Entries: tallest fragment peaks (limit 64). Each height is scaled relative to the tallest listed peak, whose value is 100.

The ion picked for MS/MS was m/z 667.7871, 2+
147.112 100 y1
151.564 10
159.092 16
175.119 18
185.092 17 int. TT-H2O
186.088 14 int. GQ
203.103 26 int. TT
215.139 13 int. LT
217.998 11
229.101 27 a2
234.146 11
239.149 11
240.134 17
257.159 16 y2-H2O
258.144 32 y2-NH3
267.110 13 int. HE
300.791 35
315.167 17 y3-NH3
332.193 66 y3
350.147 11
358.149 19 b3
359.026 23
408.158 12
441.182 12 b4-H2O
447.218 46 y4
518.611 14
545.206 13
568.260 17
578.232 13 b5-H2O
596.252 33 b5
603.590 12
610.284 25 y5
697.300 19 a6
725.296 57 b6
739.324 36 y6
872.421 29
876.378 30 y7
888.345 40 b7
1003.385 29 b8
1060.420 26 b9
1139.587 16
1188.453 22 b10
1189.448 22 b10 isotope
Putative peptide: C[Pyro-carbamidomethyl]LTTHEYDGQK
Reliability: leaning, 70%

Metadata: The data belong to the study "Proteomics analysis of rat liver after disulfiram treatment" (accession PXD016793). Species: Rattus norvegicus. The peptides come from proteins digested with trypsin. Peptides were fragmented with HCD and the spectra were recorded on Q Exactive.